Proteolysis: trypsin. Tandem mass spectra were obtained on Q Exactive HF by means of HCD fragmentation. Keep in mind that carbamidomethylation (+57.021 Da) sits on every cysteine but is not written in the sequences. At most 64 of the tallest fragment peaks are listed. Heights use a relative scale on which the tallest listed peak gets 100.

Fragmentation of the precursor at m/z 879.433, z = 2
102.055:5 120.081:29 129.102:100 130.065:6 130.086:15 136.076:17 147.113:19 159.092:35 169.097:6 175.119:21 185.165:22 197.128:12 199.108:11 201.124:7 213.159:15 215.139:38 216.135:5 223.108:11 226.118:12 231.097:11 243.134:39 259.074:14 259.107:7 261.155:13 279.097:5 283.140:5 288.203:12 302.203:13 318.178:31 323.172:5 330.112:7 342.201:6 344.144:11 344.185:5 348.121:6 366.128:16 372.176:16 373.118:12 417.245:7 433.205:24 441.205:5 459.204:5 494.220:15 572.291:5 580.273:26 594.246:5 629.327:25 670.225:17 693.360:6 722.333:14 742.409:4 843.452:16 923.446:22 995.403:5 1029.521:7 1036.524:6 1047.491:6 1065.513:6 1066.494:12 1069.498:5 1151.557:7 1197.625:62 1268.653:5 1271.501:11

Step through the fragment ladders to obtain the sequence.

The 2+ precursor ion, m/z 879.433, has neutral mass 1756.851 Da.

y series, C-terminal residue first, counted from water plus a proton (19.018):
y1 147.113: +128.095 = K
y2 261.155: +114.042 = N
y3 318.178: +57.023 = G
y4 433.205: +115.027 = D
y5 580.273: +147.068 = F
y6 693.360: +113.087 = L/I
y8 923.446: +230.086 = a gap that fits E + T (order open)
y9 1036.524: +113.078 = L/I
y10 1151.557: +115.033 = D
How far from the last y ion to MH+? 606.30 = a gap, not read here

b series, read from the N-terminus, beginning at a proton (1.007):
b2 216.135: +215.128 = a gap that fits K + S (order open)
b4 494.220: +278.085 = a gap that fits D + Y, or M + M(+15.99) (order open)
b6 722.333: +228.113 = a gap that fits D + L/I, or E + V, or M + P (order open)
b(n) 1065.513: +343.180 = a gap, not read here

Joining the ladders at b 494.220 and y 1151.557: 113.09 = L/I

Result: (215.128 Da)(278.085 Da)LDL(230.086 Da)LFDGNK, incomplete where a mass is shown. Leu and Ile weigh the same, so both are written L.

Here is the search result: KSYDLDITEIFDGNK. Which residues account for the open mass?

215.128: KS, 215.127 by calculation
278.085: YD, 278.090 by calculation
230.086: TE, 230.090 by calculation
Peptide mass: 1756.852 Da (calculated).

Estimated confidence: confident, 99%
What each peak is:
102.06: imm E
120.08: imm F
129.10: y1-H2O
130.09: y1-NH3
136.08: imm Y
147.11: y1
199.11: b2-NH3
216.14: b2
261.16: y2
318.18: y3
344.14: internal DLD
348.12: internal SYD-H2O
366.13: internal SYD
433.21: y4
494.22: b4
580.27: y5
693.36: y6
722.33: b6
923.45: y8
1036.52: y9
1047.49: b9-H2O
1065.51: b9
1151.56: y10
Further peaks fit a co-eluting peptide: VIEM(ox)APAWTLPDELR, charge 2, m/z 878.95; its peaks: y1 175.12, b2 213.16, y2 288.20, b3 342.20, y3 417.25, y5 629.33, y6 742.41, y7 843.45, y10 1197.63